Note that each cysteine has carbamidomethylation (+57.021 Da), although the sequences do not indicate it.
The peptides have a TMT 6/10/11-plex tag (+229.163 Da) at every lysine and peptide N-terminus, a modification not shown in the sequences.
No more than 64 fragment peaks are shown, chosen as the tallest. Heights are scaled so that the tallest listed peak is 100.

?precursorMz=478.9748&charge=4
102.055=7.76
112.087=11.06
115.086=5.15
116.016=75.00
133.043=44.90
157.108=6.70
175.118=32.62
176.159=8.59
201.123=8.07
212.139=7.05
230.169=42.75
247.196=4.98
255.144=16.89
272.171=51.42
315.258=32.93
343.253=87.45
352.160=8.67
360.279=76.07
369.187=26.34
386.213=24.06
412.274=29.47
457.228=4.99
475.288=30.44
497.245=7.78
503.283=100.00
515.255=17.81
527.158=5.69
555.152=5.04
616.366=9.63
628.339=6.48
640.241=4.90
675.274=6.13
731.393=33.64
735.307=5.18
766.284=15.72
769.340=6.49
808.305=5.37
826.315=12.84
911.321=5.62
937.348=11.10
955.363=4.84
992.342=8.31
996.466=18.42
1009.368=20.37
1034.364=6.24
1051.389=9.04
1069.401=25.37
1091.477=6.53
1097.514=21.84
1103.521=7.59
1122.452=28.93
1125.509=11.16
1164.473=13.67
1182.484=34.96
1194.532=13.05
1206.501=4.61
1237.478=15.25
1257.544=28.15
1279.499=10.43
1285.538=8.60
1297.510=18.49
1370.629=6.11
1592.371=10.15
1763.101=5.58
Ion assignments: b2 at 503.283 | b1 at 343.253 | y2 at 272.171 | Imm-C(cam) at 133.043 | intact tag at 230.169 | y9 at 1182.484 | b4 at 731.393 | a1 at 315.258 | y1 at 175.118 | a2 at 475.288 | a8 at 1257.544 | y3-NH3 at 369.187 | y8 at 1069.401 | y3 at 386.213 | a7 at 1097.514 | y10 at 1297.510 | y4 at 515.255 | y2-NH3 at 255.144 | y9-H2O at 1164.473 | b7 at 1125.509 | y7-H2O at 937.348 | Imm-R-NH3 at 112.087 | y10-H2O at 1279.499 | b3 at 616.366 | y8-H2O at 1051.389 | b8 at 1285.538 | y4-H2O at 497.245 | Imm-E at 102.055 | y1-H2O at 157.108 | y5 at 628.339 | int(INE[+37.9469]C) at 555.152 | y7 at 955.363
ID: LCLDINECLENPR with a calcium ion in place of two protons (+37.947 Da) (unlocalised) [fairly confident]
Protein's organism: Nematostella vectensis

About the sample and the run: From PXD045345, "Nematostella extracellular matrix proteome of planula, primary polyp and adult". The biological material was derived from Nematostella vectensis. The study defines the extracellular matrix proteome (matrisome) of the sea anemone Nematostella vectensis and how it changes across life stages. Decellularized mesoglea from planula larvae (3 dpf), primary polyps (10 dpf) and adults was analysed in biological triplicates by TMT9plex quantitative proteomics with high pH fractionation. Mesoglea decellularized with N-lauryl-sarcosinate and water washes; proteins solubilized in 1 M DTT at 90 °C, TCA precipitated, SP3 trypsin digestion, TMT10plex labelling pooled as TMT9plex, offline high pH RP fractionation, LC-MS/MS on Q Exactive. Sample details: material: decellularized mesoglea (extracellular matrix). Digested with trypsin. The instrument in this experiment was Q Exactive.